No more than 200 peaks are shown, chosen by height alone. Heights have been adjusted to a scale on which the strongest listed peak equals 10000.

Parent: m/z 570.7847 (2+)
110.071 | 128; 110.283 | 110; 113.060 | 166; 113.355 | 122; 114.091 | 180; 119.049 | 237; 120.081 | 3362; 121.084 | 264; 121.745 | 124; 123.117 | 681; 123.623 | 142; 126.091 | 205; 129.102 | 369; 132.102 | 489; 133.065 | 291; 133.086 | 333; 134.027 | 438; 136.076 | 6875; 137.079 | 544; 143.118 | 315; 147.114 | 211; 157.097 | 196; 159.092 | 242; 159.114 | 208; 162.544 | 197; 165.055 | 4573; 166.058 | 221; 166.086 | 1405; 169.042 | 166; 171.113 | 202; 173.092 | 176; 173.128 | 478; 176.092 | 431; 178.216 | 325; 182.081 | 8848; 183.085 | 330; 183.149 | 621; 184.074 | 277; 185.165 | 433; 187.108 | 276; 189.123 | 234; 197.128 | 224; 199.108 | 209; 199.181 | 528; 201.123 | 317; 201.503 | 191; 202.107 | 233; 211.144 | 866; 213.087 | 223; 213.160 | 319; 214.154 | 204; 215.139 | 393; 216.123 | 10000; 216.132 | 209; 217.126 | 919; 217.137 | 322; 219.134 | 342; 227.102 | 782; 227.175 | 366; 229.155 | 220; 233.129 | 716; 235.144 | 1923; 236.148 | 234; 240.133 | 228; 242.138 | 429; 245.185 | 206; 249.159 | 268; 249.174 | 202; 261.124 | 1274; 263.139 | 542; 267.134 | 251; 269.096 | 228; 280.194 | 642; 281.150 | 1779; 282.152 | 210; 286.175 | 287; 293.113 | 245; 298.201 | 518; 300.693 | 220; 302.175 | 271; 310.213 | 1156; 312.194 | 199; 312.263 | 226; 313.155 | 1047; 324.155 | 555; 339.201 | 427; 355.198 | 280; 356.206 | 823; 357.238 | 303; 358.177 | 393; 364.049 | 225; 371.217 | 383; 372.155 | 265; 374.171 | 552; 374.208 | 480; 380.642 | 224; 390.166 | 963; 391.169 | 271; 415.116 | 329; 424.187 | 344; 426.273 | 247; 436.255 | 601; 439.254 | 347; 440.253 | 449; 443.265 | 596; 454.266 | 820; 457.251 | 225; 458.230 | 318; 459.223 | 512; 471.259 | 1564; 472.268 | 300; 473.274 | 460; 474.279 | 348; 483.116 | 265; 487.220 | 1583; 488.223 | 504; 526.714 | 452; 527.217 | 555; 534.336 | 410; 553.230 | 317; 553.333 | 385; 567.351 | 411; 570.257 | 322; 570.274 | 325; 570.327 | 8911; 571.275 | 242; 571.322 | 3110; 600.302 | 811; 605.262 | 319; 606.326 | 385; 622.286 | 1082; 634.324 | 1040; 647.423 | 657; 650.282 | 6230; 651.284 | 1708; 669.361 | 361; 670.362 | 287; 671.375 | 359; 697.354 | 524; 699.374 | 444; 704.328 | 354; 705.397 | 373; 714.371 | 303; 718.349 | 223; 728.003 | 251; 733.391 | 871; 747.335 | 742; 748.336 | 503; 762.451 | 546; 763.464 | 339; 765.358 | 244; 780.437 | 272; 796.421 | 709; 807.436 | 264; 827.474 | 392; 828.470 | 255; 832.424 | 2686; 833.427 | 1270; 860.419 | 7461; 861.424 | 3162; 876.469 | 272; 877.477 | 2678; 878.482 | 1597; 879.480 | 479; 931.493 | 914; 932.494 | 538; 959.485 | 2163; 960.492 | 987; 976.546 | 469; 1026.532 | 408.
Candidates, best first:
* YPEPYPLVY, 0.95
Chemical formula: C58H77N9O15
Calculated monoisotopic mass: 1139.5539 Da
Precursor mass error: +0.8 ppm
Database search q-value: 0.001
Protein match: Zinc finger and BTB domain-containing protein 4 (ZBTB4, Q9P1Z0)
Protein positions: 918-926
Precursor neutral mass: 1139.555 Da
Stretches of unproven order: Y1-P2
Annotated peaks:
ion	m/z
imm(Y)	136.076
imm(Y) iso1	137.079
y1	182.081
y1 iso1	183.085
a2	233.129
b2	261.124
y2-H2O	263.139
y2	281.150
y2 iso1	282.152
internal PLV	310.213
internal PEP	324.155
internal PYP	358.177
b3-H2O	372.155
internal YPL	374.208
b3	390.166
b3 iso1	391.169
a4	459.223
internal PYPL	471.259
y4-H2O	473.274
b4	487.220
b4 iso1	488.223
internal PYPLV	570.327
a5	622.286
b5	650.282
b5 iso1	651.284
internal PEPYPL	697.354
b6	747.335
b6 iso1	748.336
a7	832.424
a7 iso1	833.427
b7	860.419
b7 iso1	861.424
a8	931.493
a8 iso1	932.494
b8	959.485
b8 iso1	960.492

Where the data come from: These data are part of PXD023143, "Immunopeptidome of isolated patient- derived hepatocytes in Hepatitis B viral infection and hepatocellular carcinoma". Derived from Homo sapiens. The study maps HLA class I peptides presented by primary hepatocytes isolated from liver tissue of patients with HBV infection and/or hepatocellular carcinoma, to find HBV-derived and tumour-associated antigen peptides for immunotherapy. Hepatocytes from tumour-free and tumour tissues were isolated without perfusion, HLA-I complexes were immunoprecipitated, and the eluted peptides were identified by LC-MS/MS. Experimental condition: extract: HLA-I bound peptides (immunoprecipitation). There was no protease digestion in this experiment. The instrument was Orbitrap Fusion Lumos, and the fragmentation method was HCD.